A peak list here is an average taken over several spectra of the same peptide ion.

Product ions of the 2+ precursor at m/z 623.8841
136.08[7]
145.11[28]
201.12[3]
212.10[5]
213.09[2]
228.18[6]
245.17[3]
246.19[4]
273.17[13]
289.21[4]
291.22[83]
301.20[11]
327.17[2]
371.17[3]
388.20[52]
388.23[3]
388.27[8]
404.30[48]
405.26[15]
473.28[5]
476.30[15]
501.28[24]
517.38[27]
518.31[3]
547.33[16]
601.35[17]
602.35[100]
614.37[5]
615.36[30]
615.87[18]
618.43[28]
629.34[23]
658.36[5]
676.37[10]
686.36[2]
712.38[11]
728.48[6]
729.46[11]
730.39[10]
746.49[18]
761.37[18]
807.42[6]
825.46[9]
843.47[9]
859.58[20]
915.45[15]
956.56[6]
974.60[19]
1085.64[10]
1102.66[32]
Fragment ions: 291.22 = y1; 404.30 = y2; 517.38 = y3; 618.43 = y4; 746.49 = y5; 859.58 = y6; 974.60 = y7; 273.17 = b1; 388.20 = b2; 501.28 = b3; 629.34 = b4; 730.39 = b5; 843.47 = b6; 956.56 = b7; 728.48 = y5-H2O; 729.46 = y5-NH3; 371.17 = b2-NH3; 712.38 = b5-H2O; 825.46 = b6-H2O; 245.17 = a1; 473.28 = a3; 601.35 = a4; 145.11 = tag ion
What it could be:
- [iTRAQ4plex]-QDIQTLLK[iTRAQ4plex], probability 99%
Calculated monoisotopic mass: 1245.7536 Da
Share of listed intensity explained: 57%
Backbone bonds with an ion: 7 of 7
Residues whose order the peaks leave open: none

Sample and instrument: The sample comes from Plasmodium falciparum. Fragmentation mode: HCD.